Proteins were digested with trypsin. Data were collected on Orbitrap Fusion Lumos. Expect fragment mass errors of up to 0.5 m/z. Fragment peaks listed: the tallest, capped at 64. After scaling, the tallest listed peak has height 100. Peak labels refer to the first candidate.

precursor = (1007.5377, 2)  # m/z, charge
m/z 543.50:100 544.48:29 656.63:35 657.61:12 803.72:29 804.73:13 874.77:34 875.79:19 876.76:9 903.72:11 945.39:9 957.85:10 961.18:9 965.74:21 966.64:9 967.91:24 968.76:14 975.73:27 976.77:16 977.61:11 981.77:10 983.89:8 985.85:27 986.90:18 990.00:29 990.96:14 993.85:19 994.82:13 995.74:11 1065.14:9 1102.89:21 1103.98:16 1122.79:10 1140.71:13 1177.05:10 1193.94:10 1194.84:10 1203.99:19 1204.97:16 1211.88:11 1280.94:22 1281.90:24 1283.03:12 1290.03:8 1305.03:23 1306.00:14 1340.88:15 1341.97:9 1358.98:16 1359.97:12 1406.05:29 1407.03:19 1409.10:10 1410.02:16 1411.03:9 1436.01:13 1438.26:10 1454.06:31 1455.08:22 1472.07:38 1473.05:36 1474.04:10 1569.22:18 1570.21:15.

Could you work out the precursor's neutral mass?
Evaluating 2 × (m/z − 1.00728) gives 2013.061 Da.

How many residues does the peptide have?
19 residues.

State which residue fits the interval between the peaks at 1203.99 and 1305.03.
Taking the difference yields 101.04, in agreement with threonine (T), residue mass 101.05.

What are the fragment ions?
543.50 [y5]; 1472.07 [b14]; 1473.05 [b14 iso1]; 656.63 [y6]; 874.77 [y8]; 1454.06 [b14-18]; 803.72 [y7]; 1406.05 [y13]; 544.48 [y5 iso1]; 985.85 [y9-18]; 1305.03 [y12]; 1455.08 [b14-18 iso1]; 1102.89 [y10]; 875.79 [y8 iso1]; 1203.99 [y11]; 993.85 [b10-18]; 1407.03 [y13 iso1]; 986.90 [y9-18 iso1]; 1204.97 [y11 iso1]; 1358.98 [b13]; 1103.98 [y10 iso1]; 1340.88 [b13-18]; 1306.00 [y12 iso1]; 994.82 [b10-18 iso1]; 804.73 [y7 iso1]; 1140.71 [b11]; 657.61 [y6 iso1]; 1359.97 [b13 iso1]; 1211.88 [b12]; 1122.79 [b11-18]; 1193.94 [b12-18]; 1341.97 [b13-18 iso1]

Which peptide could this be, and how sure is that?
FAGGLYTTTVEAFIPLTGR [firm, 99%]

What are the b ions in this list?
b11, b12, b13 and b14.

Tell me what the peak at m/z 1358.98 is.
m/z 1358.98 is identified as b13, representing the first 13 residues (FAGGLYTTTVEAF), charge 1+.